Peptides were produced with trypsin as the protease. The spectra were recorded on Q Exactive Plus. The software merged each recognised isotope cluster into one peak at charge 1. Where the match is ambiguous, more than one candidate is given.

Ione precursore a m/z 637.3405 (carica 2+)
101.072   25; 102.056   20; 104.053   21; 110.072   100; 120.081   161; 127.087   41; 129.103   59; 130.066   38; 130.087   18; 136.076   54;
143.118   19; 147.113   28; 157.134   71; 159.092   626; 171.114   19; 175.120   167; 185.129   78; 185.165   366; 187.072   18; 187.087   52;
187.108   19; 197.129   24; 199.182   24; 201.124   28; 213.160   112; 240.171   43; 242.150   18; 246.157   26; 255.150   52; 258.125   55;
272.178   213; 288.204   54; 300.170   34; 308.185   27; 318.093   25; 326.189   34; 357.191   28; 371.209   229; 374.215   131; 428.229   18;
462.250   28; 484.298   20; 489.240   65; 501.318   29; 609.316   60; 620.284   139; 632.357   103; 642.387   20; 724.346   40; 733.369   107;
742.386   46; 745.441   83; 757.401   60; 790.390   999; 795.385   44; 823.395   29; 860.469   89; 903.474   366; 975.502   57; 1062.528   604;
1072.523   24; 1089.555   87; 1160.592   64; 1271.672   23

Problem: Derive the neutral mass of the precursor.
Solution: It is 1272.666 Da, since (m/z − 1.00728) × 2 gives that value.

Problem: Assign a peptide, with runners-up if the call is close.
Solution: LAWIGLMDQAR
How sure: secure
Alternatives: none close

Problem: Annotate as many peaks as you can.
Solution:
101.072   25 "imm. Q"; 102.056   20 "?"; 104.053   21 "imm. M"; 110.072   100 "?"; 120.081   161 "?"; 127.087   41 "?"; 129.103   59 "?"; 130.066   38 "?"; 130.087   18 "?"; 136.076   54 "?";
143.118   19 "internal IG-CO"; 147.113   28 "?"; 157.134   71 "a(2)"; 159.092   626 "imm. W"; 171.114   19 "internal IG"; 175.120   167 "y(1)"; 185.129   78 "b(2)"; 185.165   366 "?"; 187.072   18 "?"; 187.087   52 "?";
187.108   19 "?"; 197.129   24 "?"; 199.182   24 "?"; 201.124   28 "?"; 213.160   112 "?"; 240.171   43 "?"; 242.150   18 "?"; 246.157   26 "y(2)"; 255.150   52 "?"; 258.125   55 "internal AW";
272.178   213 "internal WI-CO"; 288.204   54 "?"; 300.170   34 "internal WI"; 308.185   27 "?"; 318.093   25 "?"; 326.189   34 "?"; 357.191   28 "y(3)-NH3"; 371.209   229 "b(3)"; 374.215   131 "y(3)"; 428.229   18 "internal AWIG";
462.250   28 "?"; 484.298   20 "b(4)"; 489.240   65 "y(4)"; 501.318   29 "?"; 609.316   60 "?"; 620.284   139 "y(5)"; 632.357   103 "?"; 642.387   20 "?"; 724.346   40 "?"; 733.369   107 "y(6)";
742.386   46 "?"; 745.441   83 "?"; 757.401   60 "?"; 790.390   999 "y(7)"; 795.385   44 "?"; 823.395   29 "?"; 860.469   89 "?"; 903.474   366 "y(8)"; 975.502   57 "?"; 1062.528   604 "?";
1072.523   24 "y(9)-NH3"; 1089.555   87 "y(9)"; 1160.592   64 "y(10)"; 1271.672   23 "?"

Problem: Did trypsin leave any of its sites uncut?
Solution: There are none.